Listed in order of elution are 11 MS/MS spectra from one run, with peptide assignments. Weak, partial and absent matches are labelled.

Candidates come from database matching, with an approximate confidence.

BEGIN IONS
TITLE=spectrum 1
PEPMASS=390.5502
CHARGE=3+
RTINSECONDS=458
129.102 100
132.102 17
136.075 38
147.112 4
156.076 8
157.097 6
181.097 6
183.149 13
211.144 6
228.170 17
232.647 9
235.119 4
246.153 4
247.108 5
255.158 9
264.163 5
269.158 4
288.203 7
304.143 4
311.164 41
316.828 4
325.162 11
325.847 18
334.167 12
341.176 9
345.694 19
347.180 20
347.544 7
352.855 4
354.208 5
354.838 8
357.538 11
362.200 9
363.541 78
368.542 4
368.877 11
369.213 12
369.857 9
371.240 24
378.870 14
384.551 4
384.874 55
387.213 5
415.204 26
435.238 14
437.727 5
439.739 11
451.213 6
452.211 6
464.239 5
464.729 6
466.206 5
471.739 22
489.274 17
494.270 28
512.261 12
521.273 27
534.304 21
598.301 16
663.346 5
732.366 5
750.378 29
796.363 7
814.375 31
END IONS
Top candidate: KVKSEYM[+15.9949]RL
How sure: confident
Not ruled out: none in contention
What each peak is: p-17^3 at 384.87; imm. Y at 136.08; y6 at 814.38; y6-64 at 750.38; y8^2 at 521.27; y3-64 at 371.24; y7^2 at 471.74; y4-64 at 534.30; y1 at 132.10; b2 at 228.17; y8-64^2 at 489.27; y4 at 598.30; y3 at 435.24; y7-64^2 at 439.74; y2 at 288.20; y6-18 at 796.36; b2-17 at 211.14; y5-64 at 663.35

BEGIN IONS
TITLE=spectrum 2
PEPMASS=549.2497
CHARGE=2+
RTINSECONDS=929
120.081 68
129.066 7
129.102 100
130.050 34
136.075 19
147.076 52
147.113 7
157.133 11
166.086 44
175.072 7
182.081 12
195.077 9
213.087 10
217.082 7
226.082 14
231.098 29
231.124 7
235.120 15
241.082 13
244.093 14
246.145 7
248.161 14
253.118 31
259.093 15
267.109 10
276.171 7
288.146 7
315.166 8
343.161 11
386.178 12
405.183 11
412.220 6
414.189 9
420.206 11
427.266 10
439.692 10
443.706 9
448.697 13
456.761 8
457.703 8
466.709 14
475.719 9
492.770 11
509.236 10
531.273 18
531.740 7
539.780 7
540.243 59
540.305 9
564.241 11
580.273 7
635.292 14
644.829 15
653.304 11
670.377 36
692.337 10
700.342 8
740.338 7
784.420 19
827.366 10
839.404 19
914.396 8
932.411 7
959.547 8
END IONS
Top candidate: EEFKHSSSF
How sure: confident
Not ruled out: none in contention
What each peak is: imm. F at 120.08; p-18^2 at 540.24; y1 at 166.09; y2 at 253.12; a2 at 231.10; y7 at 839.40; b2 at 259.09; b8^2 at 466.71; b2-18 at 241.08; y5 at 564.24; y7^2 at 420.21; b5-18 at 653.30; y6 at 692.34; b7-18 at 827.37; y8-18^2 at 475.72; b7-18^2 at 414.19; b8-18^2 at 457.70; b8-18 at 914.40; b6-18 at 740.34; b8 at 932.41

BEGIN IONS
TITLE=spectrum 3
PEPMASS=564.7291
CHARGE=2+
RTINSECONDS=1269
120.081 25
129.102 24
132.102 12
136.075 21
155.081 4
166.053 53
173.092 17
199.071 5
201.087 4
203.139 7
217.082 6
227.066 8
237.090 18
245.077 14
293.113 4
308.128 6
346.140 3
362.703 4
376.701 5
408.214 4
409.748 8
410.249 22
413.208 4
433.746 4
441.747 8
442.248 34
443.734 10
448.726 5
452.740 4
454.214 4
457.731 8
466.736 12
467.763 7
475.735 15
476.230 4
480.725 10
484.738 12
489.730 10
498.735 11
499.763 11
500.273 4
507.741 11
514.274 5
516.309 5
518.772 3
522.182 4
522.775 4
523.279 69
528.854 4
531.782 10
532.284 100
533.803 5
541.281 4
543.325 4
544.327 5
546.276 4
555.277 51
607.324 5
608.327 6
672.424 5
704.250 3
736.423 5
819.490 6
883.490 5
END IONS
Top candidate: EAYENDVAAM[+15.9949]
How sure: probable
Not ruled out: none in contention
What each peak is: y1 at 166.05; imm. Y at 136.08; y2 at 237.09; a2 at 173.09; y3 at 308.13; b2 at 201.09; b3-18 at 346.14; b6-18 at 704.25

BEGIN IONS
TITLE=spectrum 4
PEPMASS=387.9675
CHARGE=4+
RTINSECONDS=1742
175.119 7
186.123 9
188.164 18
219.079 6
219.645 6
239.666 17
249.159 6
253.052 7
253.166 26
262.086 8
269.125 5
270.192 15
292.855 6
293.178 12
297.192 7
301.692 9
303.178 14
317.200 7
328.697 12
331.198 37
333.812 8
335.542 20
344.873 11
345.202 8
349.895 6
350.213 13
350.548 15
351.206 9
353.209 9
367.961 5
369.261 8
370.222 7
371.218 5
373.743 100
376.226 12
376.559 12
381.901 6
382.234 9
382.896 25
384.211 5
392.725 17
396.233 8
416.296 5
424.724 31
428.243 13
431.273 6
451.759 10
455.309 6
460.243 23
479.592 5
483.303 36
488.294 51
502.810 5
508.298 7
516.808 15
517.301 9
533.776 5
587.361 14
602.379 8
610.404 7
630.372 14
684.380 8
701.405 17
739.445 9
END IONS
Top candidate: LRVNFAM[+15.9949]NVGKARG
How sure: confident
Not ruled out: none in contention
What each peak is: y5 at 488.29; b4 at 483.30; b7^2 at 424.72; b2-17 at 253.17; y9^2 at 460.24; b6 at 701.41; b2 at 270.19; y3 at 303.18; b5 at 630.37; y6 at 587.36; y9-64^2 at 428.24; b6^2 at 351.21; a5 at 602.38; b6-17 at 684.38; b3 at 369.26; int RVN at 370.22; a4 at 455.31; y4 at 431.27; y10^2 at 533.78

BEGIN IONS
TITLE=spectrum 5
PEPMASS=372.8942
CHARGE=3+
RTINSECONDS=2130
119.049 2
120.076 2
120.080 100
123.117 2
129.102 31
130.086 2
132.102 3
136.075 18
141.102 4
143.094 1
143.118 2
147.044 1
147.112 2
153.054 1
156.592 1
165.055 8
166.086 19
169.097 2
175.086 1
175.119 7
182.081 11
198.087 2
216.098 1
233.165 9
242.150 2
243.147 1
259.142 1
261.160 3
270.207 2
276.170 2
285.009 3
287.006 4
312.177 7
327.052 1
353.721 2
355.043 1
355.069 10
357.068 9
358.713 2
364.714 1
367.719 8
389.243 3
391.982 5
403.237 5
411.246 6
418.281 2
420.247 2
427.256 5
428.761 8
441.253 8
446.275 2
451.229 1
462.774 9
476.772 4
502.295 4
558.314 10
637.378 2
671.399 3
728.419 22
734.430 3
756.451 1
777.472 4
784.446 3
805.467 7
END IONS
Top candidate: IFKGIFVHR
How sure: confident
Not ruled out: none in contention
What each peak is: imm. F at 120.08; y6 at 728.42; y4 at 558.31; b8-18^2 at 462.77; a2 at 233.17; y7^2 at 428.76; y2 at 312.18; y1 at 175.12; y3 at 411.25; y8^2 at 502.30; b2 at 261.16; y5 at 671.40; int FK at 276.17; a4 at 418.28; b4 at 446.28; b6^2 at 353.72; y7-17^2 at 420.25; b2-18 at 243.15; y2^2 at 156.59; y6^2 at 364.71

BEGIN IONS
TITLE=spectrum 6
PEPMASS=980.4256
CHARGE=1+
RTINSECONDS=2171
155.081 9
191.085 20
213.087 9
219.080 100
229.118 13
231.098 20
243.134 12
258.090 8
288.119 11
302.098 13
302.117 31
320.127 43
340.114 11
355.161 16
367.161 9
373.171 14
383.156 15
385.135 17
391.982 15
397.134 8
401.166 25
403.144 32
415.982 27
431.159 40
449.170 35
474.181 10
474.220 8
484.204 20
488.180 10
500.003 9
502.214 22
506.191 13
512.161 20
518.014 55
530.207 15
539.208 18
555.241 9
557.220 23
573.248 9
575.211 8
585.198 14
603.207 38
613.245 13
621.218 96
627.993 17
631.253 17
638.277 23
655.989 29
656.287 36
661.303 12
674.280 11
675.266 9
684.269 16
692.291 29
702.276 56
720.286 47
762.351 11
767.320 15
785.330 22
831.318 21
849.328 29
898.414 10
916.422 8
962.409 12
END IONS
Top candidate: M[+15.9949]ATEGDVEL
How sure: confident
Not ruled out: none in contention
What each peak is: b2 at 219.08; b6 at 621.22; b7-18 at 702.28; b7 at 720.29; b3 at 320.13; b4-18 at 431.16; b6-18 at 603.21; b7-64 at 656.29; b4 at 449.17; int TEGD at 403.14; b8 at 849.33; a7 at 692.29; int EGDV at 401.17; b6-64 at 557.22; b8-64 at 785.33; b8-18 at 831.32; int TE at 231.10; a2 at 191.09; int EGD at 302.10; b5 at 506.19; int VE at 229.12; p-18 at 962.41; y6 at 661.30; y2-18 at 243.13; y7 at 762.35; int TEG at 288.12; b5-18 at 488.18; int TE-18 at 213.09; b2-64 at 155.08; p-64 at 916.42

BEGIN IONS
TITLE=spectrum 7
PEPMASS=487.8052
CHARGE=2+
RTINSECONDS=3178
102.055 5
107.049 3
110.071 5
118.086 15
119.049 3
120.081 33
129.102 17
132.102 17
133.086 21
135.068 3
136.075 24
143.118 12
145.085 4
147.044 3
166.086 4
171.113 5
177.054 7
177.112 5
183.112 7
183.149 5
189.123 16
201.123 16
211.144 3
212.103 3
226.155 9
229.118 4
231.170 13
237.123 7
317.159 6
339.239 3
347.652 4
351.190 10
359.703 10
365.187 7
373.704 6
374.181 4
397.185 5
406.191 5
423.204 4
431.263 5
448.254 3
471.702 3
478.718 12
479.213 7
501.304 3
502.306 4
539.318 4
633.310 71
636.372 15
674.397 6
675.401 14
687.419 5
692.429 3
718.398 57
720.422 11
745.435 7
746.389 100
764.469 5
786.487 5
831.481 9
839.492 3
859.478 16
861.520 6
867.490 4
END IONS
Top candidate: LPKPPPGVGL
How sure: probable
Not ruled out: none in contention
What each peak is: y1 at 132.10; y2 at 189.12; y7 at 636.37; y9 at 861.52; y9^2 at 431.26; y8 at 764.47; b7 at 687.42; b8 at 786.49; y2-18 at 171.11; a2 at 183.15; y6 at 539.32; b3 at 339.24; b2 at 211.14

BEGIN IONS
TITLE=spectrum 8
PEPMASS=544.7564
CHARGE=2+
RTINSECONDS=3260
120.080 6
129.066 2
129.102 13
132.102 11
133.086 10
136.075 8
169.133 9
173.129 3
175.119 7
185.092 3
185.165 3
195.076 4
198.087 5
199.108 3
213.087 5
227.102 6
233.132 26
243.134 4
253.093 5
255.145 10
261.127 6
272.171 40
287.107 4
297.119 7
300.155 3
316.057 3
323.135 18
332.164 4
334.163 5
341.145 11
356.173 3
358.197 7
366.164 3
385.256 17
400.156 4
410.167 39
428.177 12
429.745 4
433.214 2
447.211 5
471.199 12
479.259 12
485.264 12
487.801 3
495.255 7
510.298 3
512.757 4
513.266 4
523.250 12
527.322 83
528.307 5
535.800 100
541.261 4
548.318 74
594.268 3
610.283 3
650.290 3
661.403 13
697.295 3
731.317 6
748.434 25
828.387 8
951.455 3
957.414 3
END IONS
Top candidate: M[+15.9949]IAFHDPEL
How sure: probable
Not ruled out: none in contention
What each peak is: a2 at 233.13; y1 at 132.10; y3 at 358.20; imm. F at 120.08; b2 at 261.13; b6 at 731.32; y2-18 at 243.13; p-64^2 at 512.76; b3 at 332.16; b8 at 957.41; b6^2 at 366.16; y5 at 610.28

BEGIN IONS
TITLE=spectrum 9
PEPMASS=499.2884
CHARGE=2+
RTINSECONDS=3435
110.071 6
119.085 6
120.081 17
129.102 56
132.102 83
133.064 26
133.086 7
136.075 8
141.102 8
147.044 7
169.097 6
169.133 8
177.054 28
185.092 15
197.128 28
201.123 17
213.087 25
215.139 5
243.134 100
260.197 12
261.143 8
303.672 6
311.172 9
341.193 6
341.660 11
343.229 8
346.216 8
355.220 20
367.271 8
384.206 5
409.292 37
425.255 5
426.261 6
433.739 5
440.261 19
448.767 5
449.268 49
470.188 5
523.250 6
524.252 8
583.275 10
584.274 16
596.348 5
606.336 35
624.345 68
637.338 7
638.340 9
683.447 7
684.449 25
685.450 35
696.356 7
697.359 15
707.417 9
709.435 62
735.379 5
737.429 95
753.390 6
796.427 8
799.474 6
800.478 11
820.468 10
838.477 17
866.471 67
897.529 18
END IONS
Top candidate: SPRVPSIEL
How sure: confident
Not ruled out: none in contention
What each peak is: y2-18 at 243.13; b7 at 737.43; y1 at 132.10; b6 at 624.35; b8 at 866.47; a7 at 709.44; b6-18 at 606.34; int VP at 197.13; b4 at 440.26; a8 at 838.48; int SI at 201.12; b2 at 185.09; int VP-28 at 169.13; y2 at 261.14; b6-18^2 at 303.67; b3 at 341.19; b8^2 at 433.74; a6 at 596.35

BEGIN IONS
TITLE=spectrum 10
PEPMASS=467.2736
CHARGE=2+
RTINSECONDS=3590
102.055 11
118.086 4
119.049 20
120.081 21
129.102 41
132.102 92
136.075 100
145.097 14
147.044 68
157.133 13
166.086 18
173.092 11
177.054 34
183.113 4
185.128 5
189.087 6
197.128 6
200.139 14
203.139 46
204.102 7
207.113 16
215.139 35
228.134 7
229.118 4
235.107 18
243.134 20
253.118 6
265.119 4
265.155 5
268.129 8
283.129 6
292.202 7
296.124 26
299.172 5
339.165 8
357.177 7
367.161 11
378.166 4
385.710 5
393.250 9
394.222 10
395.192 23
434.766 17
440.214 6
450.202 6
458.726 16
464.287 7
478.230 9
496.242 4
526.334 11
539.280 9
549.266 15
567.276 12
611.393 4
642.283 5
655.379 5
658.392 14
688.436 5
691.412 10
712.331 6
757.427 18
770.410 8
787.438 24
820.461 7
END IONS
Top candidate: LENLAKVF
How sure: possible
Not ruled out: LENIKGIF (unlikely)
The fragments do not clearly separate these candidates.
What each peak is (first sequence): a2 at 215.14; imm. F at 120.08; b2 at 243.13; y1 at 166.09; imm. E at 102.06; y6 at 691.41; y3 at 393.25; b3-18 at 339.17; y7 at 820.46; b3 at 357.18; y4 at 464.29; y2 at 265.16

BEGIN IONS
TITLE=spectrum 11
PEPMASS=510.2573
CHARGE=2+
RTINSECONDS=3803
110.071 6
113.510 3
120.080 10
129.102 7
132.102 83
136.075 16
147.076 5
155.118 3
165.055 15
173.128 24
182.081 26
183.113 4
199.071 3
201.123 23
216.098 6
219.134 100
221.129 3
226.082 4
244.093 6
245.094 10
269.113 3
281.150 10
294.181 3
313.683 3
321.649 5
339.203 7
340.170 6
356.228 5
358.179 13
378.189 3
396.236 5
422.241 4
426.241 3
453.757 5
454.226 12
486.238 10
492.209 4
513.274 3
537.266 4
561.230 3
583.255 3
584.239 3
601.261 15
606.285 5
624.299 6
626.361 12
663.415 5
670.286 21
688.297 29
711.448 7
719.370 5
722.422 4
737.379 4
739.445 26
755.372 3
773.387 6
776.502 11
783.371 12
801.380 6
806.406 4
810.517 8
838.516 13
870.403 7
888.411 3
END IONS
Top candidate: M[+15.9949]PLQDSISL
How sure: confident
Not ruled out: none in contention
What each peak is: y2 at 219.13; y1 at 132.10; b6 at 688.30; y2-18 at 201.12; b6-18 at 670.29; b5 at 601.26; b3 at 358.18; b7-18 at 783.37; int PLQD at 454.23; b2 at 245.09; b4 at 486.24; b8-18 at 870.40; int PLQ at 339.20; b3-18 at 340.17; b6-64 at 624.30; int QD at 244.09; int QD-28 at 216.10; b7 at 801.38; a7 at 773.39; b4-64 at 422.24; b5-64 at 537.27; b7-64 at 737.38; b5-18 at 583.26; b3-64 at 294.18; b8 at 888.41; b5-17 at 584.24

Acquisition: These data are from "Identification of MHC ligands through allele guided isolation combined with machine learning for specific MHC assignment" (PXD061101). The sample was sourced from Homo sapiens. Experimental condition: strain: LP-1; material: cell line MHC class I immunopeptides; extract: 35% acetonitrile C18 elution. The samples were not digested with a protease. Spectra from Q Exactive, fragmentation method HCD.